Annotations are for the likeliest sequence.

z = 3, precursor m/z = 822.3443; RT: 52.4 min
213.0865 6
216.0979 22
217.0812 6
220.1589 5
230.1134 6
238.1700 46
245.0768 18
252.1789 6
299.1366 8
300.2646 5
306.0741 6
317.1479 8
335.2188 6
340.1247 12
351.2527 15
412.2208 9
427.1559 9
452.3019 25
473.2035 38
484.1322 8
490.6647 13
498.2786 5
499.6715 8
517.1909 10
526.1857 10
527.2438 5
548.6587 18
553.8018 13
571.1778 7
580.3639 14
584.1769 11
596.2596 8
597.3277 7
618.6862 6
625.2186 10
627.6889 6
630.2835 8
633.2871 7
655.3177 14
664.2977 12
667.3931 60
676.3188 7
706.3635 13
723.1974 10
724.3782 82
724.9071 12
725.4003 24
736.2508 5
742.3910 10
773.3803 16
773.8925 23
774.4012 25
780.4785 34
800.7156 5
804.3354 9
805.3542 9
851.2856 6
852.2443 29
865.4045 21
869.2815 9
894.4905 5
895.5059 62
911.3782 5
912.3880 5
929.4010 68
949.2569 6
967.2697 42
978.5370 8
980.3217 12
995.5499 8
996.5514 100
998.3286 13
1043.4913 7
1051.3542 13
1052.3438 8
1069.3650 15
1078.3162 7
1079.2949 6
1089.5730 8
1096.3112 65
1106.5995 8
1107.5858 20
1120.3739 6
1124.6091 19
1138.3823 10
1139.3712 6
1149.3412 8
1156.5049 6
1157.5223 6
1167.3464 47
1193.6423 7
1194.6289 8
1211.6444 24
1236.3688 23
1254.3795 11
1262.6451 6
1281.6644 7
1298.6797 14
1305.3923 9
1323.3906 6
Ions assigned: 996.55 (y(9)) | 1096.31 (b(9)) | 895.51 (y(8)) | 667.39 (y(6)) | 1167.35 (b(10)) | 238.17 (y(2)) | 967.27 (b(8)) | 780.48 (y(7)) | 852.24 (b(7)) | 452.30 (y(4)) | 1211.64 (y(11)) | 1236.37 (b(11)-H2O) | 216.10 (internal-SQ) | 1107.59 (y(10)-NH3) | 1124.61 (y(10)) | 548.66 (b(9)²⁺) | 245.08 (internal-ED) | 1069.37 (b(10)-H3PO4) | 351.25 (y(3)) | 580.36 (y(5)) | 1298.68 (y(12)) | 998.33 (b(9)-H3PO4) | 553.80 (y(10)-H2O²⁺) | 340.12 (b(3)) | 1254.38 (b(11)) | 584.18 (b(10)²⁺) | 625.22 (b(6)-H3PO4) | 723.20 (b(6)) | 427.16 (b(4)) | 869.28 (b(8)-H3PO4) | 499.67 (b(9)-H3PO4²⁺) | 1149.34 (b(10)-H2O) | 1106.60 (y(10)-H2O) | 484.13 (b(8)²⁺) | 317.15 (internal-SQT) | 299.14 (internal-SQT-H2O) | 978.54 (y(9)-H2O) | 1193.64 (y(11)-H2O) | 230.11 (internal-QT) | 949.26 (b(8)-H2O) | 217.08 (internal-TD) | 618.69 (b(11)-H2O²⁺) | 627.69 (b(11)²⁺) | 1323.39 (b(12)-H2O) | 220.16 (y(2)-H2O)
Peptide candidates:
* DSHSS[Phospho]EEDEASSQTDLSQTISK[Label:2H(4)] | 0.80
* DSHS[Phospho]SEEDEASSQTDLSQTISK[Label:2H(4)] | 0.15
Protein: Torsin-1A-interacting protein 1 (TOR1AIP1, Q5JTV8)
Species: Homo sapiens
Neutral mass: 2464.011 Da

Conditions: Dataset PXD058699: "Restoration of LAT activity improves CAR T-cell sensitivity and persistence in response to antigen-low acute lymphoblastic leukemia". Taxon: Homo sapiens. Sample conditions: strain: Jurkat (CD22BBz CAR clone) co-incubated with NALM6; material: cells; time: 15 min co-incubation; extract: phosphopeptides (TiO2 and Fe-NTA enrichment); fraction: high pH fraction 5. Peptides were produced with trypsin as the protease. The peptide ions were fragmented by HCD; the mass spectrometer was Q Exactive HF-X.